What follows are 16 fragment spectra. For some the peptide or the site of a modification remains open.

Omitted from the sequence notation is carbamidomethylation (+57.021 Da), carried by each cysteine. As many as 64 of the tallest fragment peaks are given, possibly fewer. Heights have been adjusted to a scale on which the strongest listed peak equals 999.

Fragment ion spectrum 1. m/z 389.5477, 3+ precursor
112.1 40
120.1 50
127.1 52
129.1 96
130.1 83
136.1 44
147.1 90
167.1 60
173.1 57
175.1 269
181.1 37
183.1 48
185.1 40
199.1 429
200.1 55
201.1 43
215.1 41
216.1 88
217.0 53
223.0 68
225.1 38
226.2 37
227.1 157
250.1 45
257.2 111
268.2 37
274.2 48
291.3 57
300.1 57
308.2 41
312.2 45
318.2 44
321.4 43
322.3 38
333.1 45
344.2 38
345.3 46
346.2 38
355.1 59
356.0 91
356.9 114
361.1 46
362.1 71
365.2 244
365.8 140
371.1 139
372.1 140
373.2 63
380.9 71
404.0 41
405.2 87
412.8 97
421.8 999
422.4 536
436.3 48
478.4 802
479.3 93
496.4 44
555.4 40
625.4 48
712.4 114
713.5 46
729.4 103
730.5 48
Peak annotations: 175.1 is y1+ +R, 227.1 is b2+ +IL, 372.1 is y3-H2O+, 729.4 is y7-H3PO4+, 365.2 is y7-H3PO4++, 405.2 is y7-H2O++, 421.8 is y8-H3PO4++, 478.4 is y9-H3PO4++, 199.1 is a2+, 356.9 is precursor-H3PO4+++, 730.5 is y7-H3PO4+ M+1
Assignment: ILLKAAS[Phospho]QSR
Posterior probability: 0.90
Runners-up: ILLKAASQS[Phospho]R, 0.05
The doubt is over which residue is modified.
Calculated mass: 1165.6220 Da | Precursor neutral mass: 1165.621 Da

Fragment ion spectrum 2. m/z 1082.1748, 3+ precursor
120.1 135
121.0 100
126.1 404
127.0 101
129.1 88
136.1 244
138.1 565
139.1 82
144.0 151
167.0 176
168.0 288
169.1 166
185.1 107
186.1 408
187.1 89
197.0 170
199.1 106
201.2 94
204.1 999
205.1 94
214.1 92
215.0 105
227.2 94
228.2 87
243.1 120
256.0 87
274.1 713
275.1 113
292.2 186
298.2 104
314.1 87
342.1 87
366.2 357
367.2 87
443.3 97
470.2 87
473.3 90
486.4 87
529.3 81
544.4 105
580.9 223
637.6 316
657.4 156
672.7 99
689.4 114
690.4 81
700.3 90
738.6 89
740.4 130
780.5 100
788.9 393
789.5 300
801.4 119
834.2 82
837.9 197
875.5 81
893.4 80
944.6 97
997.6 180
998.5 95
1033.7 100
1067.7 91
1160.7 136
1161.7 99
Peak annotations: no ion series assigned
Assignment: no confident match
Precursor neutral mass: 3243.503 Da

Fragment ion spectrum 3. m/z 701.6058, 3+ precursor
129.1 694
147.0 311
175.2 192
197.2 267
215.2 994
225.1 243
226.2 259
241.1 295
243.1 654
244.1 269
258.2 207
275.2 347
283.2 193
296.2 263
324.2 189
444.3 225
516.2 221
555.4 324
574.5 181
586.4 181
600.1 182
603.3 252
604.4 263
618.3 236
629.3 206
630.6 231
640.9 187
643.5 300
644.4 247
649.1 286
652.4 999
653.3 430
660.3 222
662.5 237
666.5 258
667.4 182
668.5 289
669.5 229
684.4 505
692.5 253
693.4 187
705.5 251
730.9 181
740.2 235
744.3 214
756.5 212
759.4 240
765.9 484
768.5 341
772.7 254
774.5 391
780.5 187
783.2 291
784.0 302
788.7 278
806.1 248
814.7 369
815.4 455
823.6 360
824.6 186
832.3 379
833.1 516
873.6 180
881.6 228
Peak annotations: 147.0 is y1+ +K, 275.2 is y2+ +K, 618.3 is y5+ +EVD, 705.5 is y6+ +S, 243.1 is b2+ +EL, 516.2 is b5+ +VSS, 603.3 is b6+ +S, 129.1 is y1-H2O+, 258.2 is y2-NH3+, 832.3 is y16-H3PO4++, 225.1 is b2-H2O+, 324.2 is b3-H2O+, 215.2 is a2+
Assignment: ELVSSSS[Phospho]SGSDS[Phospho]DSEVDKK
Posterior probability: 0.10
Runners-up: ELVSSSS[Phospho]S[Phospho]GSDSDSEVDKK, 0.10; ELVSSS[Phospho]SSGSDS[Phospho]DSEVDKK, 0.05; ELVSSSS[Phospho]SGS[Phospho]DSDSEVDKK, 0.05
The doubt is over which residue is modified.
Precursor neutral mass: 2101.796 Da

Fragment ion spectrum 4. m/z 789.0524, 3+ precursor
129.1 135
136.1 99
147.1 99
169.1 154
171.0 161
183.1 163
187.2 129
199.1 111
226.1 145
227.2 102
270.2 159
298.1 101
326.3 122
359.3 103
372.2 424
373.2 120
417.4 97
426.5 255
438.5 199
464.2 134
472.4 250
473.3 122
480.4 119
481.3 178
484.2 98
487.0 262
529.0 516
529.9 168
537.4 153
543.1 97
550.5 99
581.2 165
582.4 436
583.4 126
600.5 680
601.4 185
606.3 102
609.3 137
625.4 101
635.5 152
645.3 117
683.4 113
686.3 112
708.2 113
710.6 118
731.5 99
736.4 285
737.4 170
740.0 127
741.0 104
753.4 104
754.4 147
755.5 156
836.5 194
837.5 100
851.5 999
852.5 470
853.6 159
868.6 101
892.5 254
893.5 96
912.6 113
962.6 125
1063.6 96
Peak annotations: 147.1 is y1+ +K, 372.2 is y3+ +PQ, 582.4 is y5+ +PL, 683.4 is y6+ +T, 754.4 is y7+ +A, 851.5 is y8+ +P, 199.1 is b2+ +TP, 537.4 is b6+, 736.4 is b8+ +AQ, 600.5 is b12++, 962.6 is y9-NH3+, 609.3 is b13-H3PO4++, 373.2 is y3+ M+1, 852.5 is y8+ M+1
Assignment: TPGPPSAQSS[Phospho]PIDAQPATPLPQK
Posterior probability: 0.55
Runners-up: T[Phospho]PGPPSAQSSPIDAQPATPLPQK, 0.20; TPGPPSAQS[Phospho]SPIDAQPATPLPQK, 0.15; TPGPPS[Phospho]AQSSPIDAQPATPLPQK, 0.05
The doubt is over which residue is modified.
Precursor neutral mass: 2364.135 Da

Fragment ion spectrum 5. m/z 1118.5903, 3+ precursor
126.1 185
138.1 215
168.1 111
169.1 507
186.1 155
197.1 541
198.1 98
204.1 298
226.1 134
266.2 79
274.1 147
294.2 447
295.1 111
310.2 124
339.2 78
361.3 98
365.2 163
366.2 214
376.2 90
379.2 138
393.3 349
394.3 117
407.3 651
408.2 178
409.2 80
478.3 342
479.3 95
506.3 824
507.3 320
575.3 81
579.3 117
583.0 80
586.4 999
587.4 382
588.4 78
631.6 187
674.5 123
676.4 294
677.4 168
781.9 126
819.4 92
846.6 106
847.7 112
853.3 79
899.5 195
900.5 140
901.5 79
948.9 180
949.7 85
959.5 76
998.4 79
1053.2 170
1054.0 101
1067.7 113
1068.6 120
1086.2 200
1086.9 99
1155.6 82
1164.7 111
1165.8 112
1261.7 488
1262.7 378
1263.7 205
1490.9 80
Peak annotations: no ion series assigned
Assignment: none found
Precursor neutral mass: 3352.749 Da

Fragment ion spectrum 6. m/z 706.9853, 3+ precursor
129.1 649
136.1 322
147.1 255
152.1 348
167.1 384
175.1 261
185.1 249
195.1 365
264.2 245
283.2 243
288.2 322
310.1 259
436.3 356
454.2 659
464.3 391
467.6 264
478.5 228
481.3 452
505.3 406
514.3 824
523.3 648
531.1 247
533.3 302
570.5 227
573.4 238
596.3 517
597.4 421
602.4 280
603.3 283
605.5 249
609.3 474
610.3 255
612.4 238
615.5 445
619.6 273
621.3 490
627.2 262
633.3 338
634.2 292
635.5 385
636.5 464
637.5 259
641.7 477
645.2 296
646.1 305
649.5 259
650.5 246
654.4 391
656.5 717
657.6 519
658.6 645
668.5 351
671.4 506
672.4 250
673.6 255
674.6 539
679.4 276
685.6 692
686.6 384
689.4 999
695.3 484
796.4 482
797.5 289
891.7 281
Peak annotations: no ion series assigned
Assignment: none found
Precursor neutral mass: 2117.934 Da

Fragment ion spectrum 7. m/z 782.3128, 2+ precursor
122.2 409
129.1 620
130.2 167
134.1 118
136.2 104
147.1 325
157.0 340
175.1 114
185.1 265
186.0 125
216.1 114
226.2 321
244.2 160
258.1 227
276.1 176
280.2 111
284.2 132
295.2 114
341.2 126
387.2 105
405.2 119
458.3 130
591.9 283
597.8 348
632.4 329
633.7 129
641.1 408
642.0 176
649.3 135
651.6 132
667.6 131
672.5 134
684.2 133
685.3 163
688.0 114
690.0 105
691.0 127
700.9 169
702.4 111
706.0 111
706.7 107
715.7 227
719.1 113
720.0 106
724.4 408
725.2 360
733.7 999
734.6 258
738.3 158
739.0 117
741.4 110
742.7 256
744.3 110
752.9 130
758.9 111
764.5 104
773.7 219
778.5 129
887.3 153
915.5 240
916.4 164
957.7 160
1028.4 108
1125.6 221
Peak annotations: 147.1 is y1+ +K, 276.1 is y2+ +E, 405.2 is y3+ +E, 778.5 is y6+ +EED, 1028.4 is y8+ +IH, 1125.6 is y9+ +P, 739.0 is y12++ +PSS[Phospho], 185.1 is b2+ +SP, 129.1 is y1-H2O+, 387.2 is y3-H2O+, 597.8 is y10-H3PO4++, 341.2 is b4-H3PO4+, 157.0 is a2+, 244.2 is a3+, 458.3 is y7++ or b8++, 649.3 is y5+ or b6+, 915.5 is y7+ or b8+, 733.7 is precursor-H3PO4++
Assignment: SPSS[Phospho]PIHEEDEEK
Posterior probability: 0.95
Runners-up: -
Calculated mass: 1562.6138 Da | Precursor neutral mass: 1562.611 Da

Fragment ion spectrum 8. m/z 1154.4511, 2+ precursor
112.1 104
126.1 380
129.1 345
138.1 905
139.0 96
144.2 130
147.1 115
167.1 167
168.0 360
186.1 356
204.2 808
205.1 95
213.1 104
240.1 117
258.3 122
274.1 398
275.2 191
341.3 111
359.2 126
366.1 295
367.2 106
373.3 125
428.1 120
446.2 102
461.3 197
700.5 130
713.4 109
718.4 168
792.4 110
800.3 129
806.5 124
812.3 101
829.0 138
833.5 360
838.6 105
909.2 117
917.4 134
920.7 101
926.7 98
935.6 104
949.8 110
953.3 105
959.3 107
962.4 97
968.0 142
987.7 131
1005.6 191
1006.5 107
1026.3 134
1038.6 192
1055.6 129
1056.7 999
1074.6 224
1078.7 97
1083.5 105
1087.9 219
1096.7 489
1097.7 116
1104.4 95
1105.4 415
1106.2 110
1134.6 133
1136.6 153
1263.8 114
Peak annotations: 147.1 is y1+ +K, 461.3 is y4+ +GEK, 718.4 is y6+ +QE, 833.5 is y7+ +D, 1005.6 is y9+ +GD, 1134.6 is y10+ +E, 1263.8 is y11+ +E, 359.2 is b4+, 446.2 is b5+ +S, 129.1 is y1-H2O+, 700.5 is y6-H2O+, 240.1 is b3-H2O+, 341.3 is b4-H2O+, 428.1 is b5-H2O+, 258.3 is b3+ or y2-NH3+, 1105.4 is precursor-H3PO4++, 1006.5 is y9+ M+1
Assignment: TGVTSTS[Phospho]DSEEEGDDQEGEKK
Posterior probability: 0.45
Runners-up: TGVTST[Phospho]SDSEEEGDDQEGEKK, 0.20; TGVTS[Phospho]TSDSEEEGDDQEGEKK, 0.10; TGVTSTSDS[Phospho]EEEGDDQEGEKK, 0.10
The doubt is over which residue is modified.
Precursor neutral mass: 2306.888 Da

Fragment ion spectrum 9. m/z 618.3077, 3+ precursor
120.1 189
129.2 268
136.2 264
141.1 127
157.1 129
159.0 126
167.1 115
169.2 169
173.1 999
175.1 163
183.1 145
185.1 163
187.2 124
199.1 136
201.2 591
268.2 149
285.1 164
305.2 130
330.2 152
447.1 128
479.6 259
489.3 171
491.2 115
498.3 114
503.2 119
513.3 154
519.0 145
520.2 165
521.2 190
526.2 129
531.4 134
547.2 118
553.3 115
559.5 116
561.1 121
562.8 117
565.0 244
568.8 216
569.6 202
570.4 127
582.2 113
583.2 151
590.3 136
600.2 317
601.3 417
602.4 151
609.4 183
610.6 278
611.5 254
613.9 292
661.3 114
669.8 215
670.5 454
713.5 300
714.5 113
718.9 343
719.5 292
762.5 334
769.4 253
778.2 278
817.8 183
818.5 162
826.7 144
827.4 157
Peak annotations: 175.1 is y1+ +R, 601.3 is y5+, 498.3 is y8++ +KVS[Phospho], 613.9 is y11++ +SSG, 670.5 is y12++ +L, 718.9 is y13++ +P, 762.5 is y14++ +S, 201.2 is b2+ +SL, 330.2 is b3+ +E, 769.4 is y7-H3PO4+, 183.1 is b2-H2O+, 173.1 is a2+, 602.4 is y5+ M+1
Assignment: SLESPLSSGKVS[Phospho]PESIR
Posterior probability: 0.98
Runners-up: -
Calculated mass: 1851.8979 Da | Precursor neutral mass: 1851.901 Da

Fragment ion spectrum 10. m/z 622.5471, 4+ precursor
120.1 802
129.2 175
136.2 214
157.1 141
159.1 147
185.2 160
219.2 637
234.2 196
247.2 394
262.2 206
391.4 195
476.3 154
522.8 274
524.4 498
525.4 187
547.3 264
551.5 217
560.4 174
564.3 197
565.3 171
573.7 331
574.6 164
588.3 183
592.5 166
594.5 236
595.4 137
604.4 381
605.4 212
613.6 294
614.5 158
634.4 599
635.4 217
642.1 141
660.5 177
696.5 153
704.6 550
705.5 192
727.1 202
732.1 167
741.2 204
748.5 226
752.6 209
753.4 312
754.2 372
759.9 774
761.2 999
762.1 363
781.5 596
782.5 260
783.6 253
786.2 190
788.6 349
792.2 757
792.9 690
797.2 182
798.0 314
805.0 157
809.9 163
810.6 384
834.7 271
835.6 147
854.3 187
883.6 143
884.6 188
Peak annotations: 234.2 is y2+ +SK, 476.3 is y4+ +EL, 547.3 is y5+ +A, 634.4 is y6+ +S, 781.5 is y7+ +F, 391.4 is y7++, 759.9 is y20+++, 792.2 is y21+++ +P, 594.5 is b5+, 854.3 is b15++, 129.2 is y1-H2O+, 788.6 is b14-H2O++, 805.0 is b15-H3PO4++, 120.1 is F immonium, 635.4 is y6+ M+1, 782.5 is y7+ M+1
Assignment: LPS[Phospho]DTEKEDRSPSAIFSAELSK
Posterior probability: 0.45
Runners-up: LPSDTEKEDRS[Phospho]PSAIFSAELSK, 0.30; LPSDT[Phospho]EKEDRSPSAIFSAELSK, 0.15
The doubt is over which residue is modified.
Precursor neutral mass: 2486.159 Da

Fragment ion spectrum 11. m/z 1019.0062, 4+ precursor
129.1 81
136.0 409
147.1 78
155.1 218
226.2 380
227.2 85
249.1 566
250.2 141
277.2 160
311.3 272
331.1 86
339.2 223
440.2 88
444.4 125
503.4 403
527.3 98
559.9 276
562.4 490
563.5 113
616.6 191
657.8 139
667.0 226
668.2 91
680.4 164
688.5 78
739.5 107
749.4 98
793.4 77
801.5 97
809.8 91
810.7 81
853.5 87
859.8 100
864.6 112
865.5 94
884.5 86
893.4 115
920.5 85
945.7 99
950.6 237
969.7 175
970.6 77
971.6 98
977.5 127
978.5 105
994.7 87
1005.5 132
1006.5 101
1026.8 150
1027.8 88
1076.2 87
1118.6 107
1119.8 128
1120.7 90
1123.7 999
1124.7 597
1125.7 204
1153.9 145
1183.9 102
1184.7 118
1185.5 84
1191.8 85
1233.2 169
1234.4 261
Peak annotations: no ion series assigned
Assignment: no confident match
Precursor neutral mass: 4071.996 Da

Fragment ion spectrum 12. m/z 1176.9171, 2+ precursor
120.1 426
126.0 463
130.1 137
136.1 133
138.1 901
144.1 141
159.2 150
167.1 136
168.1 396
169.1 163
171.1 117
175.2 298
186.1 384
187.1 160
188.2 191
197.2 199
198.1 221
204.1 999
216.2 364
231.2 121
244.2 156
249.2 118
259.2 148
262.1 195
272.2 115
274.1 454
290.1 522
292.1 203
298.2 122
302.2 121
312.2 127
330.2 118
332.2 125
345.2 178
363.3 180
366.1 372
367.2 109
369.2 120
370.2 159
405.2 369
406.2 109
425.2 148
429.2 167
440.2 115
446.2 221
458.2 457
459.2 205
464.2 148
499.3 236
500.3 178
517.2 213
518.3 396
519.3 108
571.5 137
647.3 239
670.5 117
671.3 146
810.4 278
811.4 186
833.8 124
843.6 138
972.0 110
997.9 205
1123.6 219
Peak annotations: 175.2 is y1+ +R, 290.1 is y2+ +D, 405.2 is y3+ +D, 518.3 is y4+ +I, 647.3 is y5+ +E, 810.4 is y6+ +Y, 216.2 is b2+ +NT, 363.3 is b3+ +F, 464.2 is b4+ +T, 272.2 is y2-H2O+, 1123.6 is y9-H3PO4+, 198.1 is b2-H2O+, 345.2 is b3-H2O+, 446.2 is b4-H2O+, 517.2 is b5-H2O+, 188.2 is a2+, 120.1 is F immonium, 136.1 is Y immonium, 159.2 is W immonium, 406.2 is y3+ M+1, 519.3 is y4+ M+1, 811.4 is y6+ M+1
Assignment: NTFTAWS[Phospho]DEES[Phospho]DYEIDDR
Posterior probability: 0.90
Runners-up: NTFT[Phospho]AWSDEES[Phospho]DYEIDDR, 0.05
The doubt is over which residue is modified.
Calculated mass: 2351.8145 Da | Precursor neutral mass: 2351.820 Da

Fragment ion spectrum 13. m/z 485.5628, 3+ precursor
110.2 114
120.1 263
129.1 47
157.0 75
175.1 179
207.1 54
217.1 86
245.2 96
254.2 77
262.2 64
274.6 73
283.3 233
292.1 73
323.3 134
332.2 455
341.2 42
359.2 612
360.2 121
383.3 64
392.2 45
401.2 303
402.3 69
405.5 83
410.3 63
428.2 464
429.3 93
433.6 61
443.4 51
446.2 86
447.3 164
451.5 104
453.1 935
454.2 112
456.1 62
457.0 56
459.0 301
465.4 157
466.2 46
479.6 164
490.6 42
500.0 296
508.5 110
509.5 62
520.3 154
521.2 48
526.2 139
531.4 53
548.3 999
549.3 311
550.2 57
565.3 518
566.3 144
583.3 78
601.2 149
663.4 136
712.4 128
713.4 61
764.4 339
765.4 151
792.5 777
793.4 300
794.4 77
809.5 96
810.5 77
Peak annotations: 175.1 is y1+ +R, 262.2 is y2+ +S, 359.2 is y3+ +P, 526.2 is y4+ +S[Phospho], 663.4 is y5+ +H, 332.2 is y5++, 601.2 is y9++, 254.2 is b2+ +RP, 401.2 is b3+ +F, 548.3 is b4+ +F, 792.5 is b6+ +PF, 465.4 is b7++ +H, 245.2 is y2-NH3+, 341.2 is y3-H2O+, 428.2 is y4-H3PO4+, 565.3 is y5-H3PO4+, 283.3 is y5-H3PO4++, 712.4 is y6-H3PO4+, 383.3 is b3-H2O+, 500.0 is b8-H3PO4++, 129.1 is a1+, 520.3 is a4+, 323.3 is b5++ or y5-H2O++, 405.5 is y7-H3PO4++ or y6++, 453.1 is precursor-H3PO4+++, 479.6 is precursor-H2O+++, 110.2 is H immonium, 120.1 is F immonium, 360.2 is y3+ M+1, 402.3 is b3+ M+1, 429.3 is y4-H3PO4+ M+1, 549.3 is b4+ M+1, 566.3 is y5-H3PO4+ M+1, 713.4 is y6-H3PO4+ M+1, 793.4 is b6+ M+1
Assignment: RPFFPFHS[Phospho]PSR
Posterior probability: 0.99
Runners-up: -
Calculated mass: 1453.6656 Da | Precursor neutral mass: 1453.667 Da

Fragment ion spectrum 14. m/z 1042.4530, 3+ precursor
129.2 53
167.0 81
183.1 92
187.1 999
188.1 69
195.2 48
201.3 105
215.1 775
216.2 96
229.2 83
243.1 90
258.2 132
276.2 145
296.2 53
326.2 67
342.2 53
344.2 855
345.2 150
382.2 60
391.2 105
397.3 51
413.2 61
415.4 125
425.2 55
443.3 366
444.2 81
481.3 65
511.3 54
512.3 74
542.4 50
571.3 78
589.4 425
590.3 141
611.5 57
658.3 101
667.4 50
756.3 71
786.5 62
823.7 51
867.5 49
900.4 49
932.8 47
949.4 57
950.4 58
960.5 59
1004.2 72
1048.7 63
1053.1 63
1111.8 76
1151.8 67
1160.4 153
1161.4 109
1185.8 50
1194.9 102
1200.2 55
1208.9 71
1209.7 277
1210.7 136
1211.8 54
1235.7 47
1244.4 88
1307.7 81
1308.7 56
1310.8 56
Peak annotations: 276.2 is y2+ +EK, 391.2 is y3+ +D, 589.4 is y5+ +PT, 756.3 is y6+ +S[Phospho], 1307.7 is y10+, 1053.1 is y19++, 215.1 is b2+ +TL, 344.2 is b3+ +E, 443.3 is b4+ +V, 542.4 is b5+ +V, 1185.8 is b22++, 129.2 is y1-H2O+, 258.2 is y2-H2O+, 571.3 is y5-H2O+, 658.3 is y6-H3PO4+, 786.5 is y7-H3PO4+, 949.4 is y8-H3PO4+, 1004.2 is y19-H3PO4++, 1111.8 is y21-H3PO4++, 326.2 is b3-H2O+, 425.2 is b4-H2O+, 611.5 is b6-H3PO4+, 187.1 is a2+, 415.4 is a4+, 1160.4 is y21++ or y22-H3PO4++, 444.2 is b4+ M+1, 590.3 is y5+ M+1
Assignment: TLEVVS[Phospho]PSQSVTGSAGHTPYYQS[Phospho]PTDEK
Posterior probability: 0.80
Runners-up: TLEVVSPS[Phospho]QSVTGSAGHTPYYQS[Phospho]PTDEK, 0.05
The doubt is over which residue is modified.
Precursor neutral mass: 3124.337 Da

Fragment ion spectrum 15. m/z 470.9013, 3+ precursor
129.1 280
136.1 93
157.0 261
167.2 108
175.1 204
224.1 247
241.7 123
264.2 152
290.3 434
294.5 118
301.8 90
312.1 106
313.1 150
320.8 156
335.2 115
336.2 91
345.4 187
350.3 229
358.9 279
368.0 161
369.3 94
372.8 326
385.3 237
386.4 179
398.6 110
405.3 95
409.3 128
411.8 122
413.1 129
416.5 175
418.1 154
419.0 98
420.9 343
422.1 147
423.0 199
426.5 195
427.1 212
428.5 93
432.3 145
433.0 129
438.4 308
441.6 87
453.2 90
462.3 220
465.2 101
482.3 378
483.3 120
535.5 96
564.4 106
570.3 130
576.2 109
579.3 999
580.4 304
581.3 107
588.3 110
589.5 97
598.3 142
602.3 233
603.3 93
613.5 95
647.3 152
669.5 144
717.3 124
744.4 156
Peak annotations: 175.1 is y1+ +R, 385.3 is y3+ +PI, 482.3 is y4+ +P, 579.3 is y5+ +P, 290.3 is y5++, 423.0 is y7++ +HQ, 157.0 is b2-H3PO4+ or y1-H2O+, 438.4 is precursor-H3PO4+++, 483.3 is y4+ M+1, 580.4 is y5+ M+1
Assignment: SS[Phospho]PSKHQPPPIR
Posterior probability: 0.70
Runners-up: SSPS[Phospho]KHQPPPIR, 0.25; S[Phospho]SPSKHQPPPIR, 0.05
The doubt is over which residue is modified.
Precursor neutral mass: 1409.682 Da

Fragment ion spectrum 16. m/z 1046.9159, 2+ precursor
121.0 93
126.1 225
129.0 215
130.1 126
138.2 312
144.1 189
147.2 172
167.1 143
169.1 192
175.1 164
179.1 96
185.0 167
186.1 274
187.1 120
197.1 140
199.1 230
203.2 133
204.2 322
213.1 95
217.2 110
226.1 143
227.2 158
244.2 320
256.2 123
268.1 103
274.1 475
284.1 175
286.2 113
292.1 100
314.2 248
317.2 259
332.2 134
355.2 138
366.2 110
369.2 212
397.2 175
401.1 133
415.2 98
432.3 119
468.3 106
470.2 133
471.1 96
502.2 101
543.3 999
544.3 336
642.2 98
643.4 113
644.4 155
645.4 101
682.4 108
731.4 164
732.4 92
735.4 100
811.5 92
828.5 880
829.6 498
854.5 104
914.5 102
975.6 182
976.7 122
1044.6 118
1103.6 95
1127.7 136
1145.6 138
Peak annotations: 147.2 is y1+ +K, 317.2 is y3+ +GI, 543.3 is y5+ +PE, 644.4 is y6+ +T, 731.4 is y7+ +S, 828.5 is y8+ +P, 975.6 is y9+ +F, 203.2 is b2+ +DS, 332.2 is b3+ +E, 129.0 is y1-H2O+, 1044.6 is y10-H3PO4+, 1145.6 is y11-H3PO4+, 185.0 is b2-H2O+, 314.2 is b3-H2O+, 401.1 is b4-H2O+, 175.1 is a2+, 544.3 is y5+ M+1, 732.4 is y7+ M+1, 829.6 is y8+ M+1, 976.7 is y9+ M+1
Assignment: DSESSNDDTS[Phospho]FPSTPEGIK
Posterior probability: 0.60
Runners-up: DSESSNDDT[Phospho]SFPSTPEGIK, 0.30
The doubt is over which residue is modified.
Precursor neutral mass: 2091.817 Da

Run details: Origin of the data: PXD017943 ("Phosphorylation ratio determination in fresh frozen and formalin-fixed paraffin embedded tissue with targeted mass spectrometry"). Sampled organism(s): Homo sapiens. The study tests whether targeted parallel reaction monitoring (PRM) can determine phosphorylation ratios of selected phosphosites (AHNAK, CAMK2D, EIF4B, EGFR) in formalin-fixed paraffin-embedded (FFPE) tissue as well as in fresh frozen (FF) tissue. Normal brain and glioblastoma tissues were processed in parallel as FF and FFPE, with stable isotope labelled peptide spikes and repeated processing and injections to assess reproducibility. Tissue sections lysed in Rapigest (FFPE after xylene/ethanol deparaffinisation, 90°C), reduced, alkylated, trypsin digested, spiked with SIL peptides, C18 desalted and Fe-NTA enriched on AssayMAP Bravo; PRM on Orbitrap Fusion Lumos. The instrument used was Orbitrap Fusion Lumos. MS2 resolution: low (0.5 m/z tolerance).